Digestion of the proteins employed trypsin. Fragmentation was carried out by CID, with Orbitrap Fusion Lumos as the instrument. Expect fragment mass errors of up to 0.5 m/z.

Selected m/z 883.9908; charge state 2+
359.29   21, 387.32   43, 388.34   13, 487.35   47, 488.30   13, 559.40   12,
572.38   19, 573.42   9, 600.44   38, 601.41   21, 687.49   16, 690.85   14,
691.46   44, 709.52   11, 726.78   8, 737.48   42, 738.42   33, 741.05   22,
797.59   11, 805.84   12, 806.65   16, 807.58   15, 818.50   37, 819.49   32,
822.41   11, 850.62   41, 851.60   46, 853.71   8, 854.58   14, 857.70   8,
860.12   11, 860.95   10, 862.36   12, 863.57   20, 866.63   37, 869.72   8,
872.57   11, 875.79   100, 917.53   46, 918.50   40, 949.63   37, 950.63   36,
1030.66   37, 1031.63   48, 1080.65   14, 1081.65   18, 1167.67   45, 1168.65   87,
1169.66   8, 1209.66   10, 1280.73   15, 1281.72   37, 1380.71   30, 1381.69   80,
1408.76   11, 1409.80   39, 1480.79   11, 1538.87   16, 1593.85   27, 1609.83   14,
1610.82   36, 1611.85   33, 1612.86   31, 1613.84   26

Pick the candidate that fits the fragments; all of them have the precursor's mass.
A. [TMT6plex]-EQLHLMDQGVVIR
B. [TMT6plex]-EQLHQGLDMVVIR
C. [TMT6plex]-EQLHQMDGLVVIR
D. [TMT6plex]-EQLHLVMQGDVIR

[TMT6plex]-EQLHLVMQGDVIR, listed as D.

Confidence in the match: 99%
Ion assignments: 359.29 is b1; 387.32 is y3; 388.34 is y3 13C; 487.35 is b2; 488.30 is b2 13C; 559.40 is y5; 572.38 is a3; 600.44 is b3; 687.49 is y6; 709.52 is a4; 737.48 is b4; 818.50 is y7; 850.62 is b5; 917.53 is y8; 949.63 is b6; 1030.66 is y9; 1080.65 is b7; 1167.67 is y10; 1280.73 is y11; 1380.71 is b10; 1408.76 is y12